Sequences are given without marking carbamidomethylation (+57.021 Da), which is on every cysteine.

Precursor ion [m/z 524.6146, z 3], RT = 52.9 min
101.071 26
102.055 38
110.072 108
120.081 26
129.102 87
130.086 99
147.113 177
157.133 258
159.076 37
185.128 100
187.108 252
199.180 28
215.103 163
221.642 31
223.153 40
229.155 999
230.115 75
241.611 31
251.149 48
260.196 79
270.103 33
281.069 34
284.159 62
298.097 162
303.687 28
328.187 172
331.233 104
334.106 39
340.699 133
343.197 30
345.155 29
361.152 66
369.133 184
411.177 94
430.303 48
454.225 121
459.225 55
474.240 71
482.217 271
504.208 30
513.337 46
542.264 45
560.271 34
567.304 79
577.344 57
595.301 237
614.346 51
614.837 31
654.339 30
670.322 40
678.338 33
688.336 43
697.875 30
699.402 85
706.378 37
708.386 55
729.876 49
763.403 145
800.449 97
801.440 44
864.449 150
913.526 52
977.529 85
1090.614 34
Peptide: LACHILTGEM(+15.99)VAIK (high, 99%)
Mods: oxidation on M10
Formula: C68H118N18O20S2
Explained intensity: 51%
Backbone bonds with an ion: 13 of 13
Source protein: Maternal embryonic leucine zipper kinase (MELK, Q14680)
Location: 27-40
Protein's organism: Homo sapiens
Peak identities: 482.217 (b4), 157.133 (a2), 595.301 (b5), 369.133 (int ACH), 147.113 (y1), 864.449 (y8), 763.403 (y7), 454.225 (a4), 110.072 (imm(H)), 331.233 (y3), 185.128 (b2), 130.086 (y1-NH3), 800.449 (y8-CH4SO), 411.177 (int CHI), 129.102 (y1-H2O), 977.529 (y9), 699.402 (y7-CH4SO), 567.304 (a5), 260.196 (y2), 577.344 (y5), 708.386 (b6), 614.346 (y11++), 729.876 (y13++), 430.303 (y4), 513.337 (y5-CH4SO), 334.106 (int GEM(+15.99)), 102.055 (imm(E)), 706.378 (y6), 1090.614 (y10), 241.611 (b4++), 697.875 (y13-CH4SO++), 345.155 (b3)

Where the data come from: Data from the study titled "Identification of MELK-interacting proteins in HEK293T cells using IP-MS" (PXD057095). Sample species: Homo sapiens. Sample conditions: strain: HEK293T; material: cell lysate; extract: anti-FLAG immunoprecipitate, 3×FLAG peptide eluate; time: 48 h after transfection. Digestion of the proteins employed trypsin. Precursors were fragmented using HCD; instrument: Q Exactive HF.